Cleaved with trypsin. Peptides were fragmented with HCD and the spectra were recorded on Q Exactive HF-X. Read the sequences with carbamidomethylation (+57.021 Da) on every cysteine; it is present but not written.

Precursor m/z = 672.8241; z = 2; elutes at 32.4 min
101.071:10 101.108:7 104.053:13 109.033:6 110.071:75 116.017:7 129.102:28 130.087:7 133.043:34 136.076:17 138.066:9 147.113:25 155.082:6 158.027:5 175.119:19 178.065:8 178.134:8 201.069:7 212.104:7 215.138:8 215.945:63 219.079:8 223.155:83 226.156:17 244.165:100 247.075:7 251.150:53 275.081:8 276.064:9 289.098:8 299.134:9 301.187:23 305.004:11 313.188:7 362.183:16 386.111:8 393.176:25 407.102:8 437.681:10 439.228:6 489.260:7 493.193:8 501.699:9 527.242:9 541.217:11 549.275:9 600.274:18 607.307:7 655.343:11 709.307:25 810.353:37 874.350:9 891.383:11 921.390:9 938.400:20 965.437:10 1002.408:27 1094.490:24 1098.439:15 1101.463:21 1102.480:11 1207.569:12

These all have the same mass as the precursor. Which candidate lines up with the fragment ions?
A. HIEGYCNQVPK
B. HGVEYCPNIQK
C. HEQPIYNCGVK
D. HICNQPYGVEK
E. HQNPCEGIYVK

A.

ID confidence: confident
What each peak is:
101.071 → imm. Q
101.108 → imm. K
110.071 → imm. H
129.102 → y1-H2O
130.087 → y1-NH3
133.043 → imm. C(cam)
136.076 → imm. Y
147.113 → y1
223.155 → a2
226.156 → y2-H2O
244.165 → y2
251.150 → b2
275.081 → internal CN
362.183 → b3-H2O
437.681 → b7++
439.228 → internal NQVP
493.193 → b8-NH3++
501.699 → b8++
600.274 → b5
874.350 → b7
965.437 → y8
1002.408 → b8
1094.490 → y9
1101.463 → b9
1207.569 → y10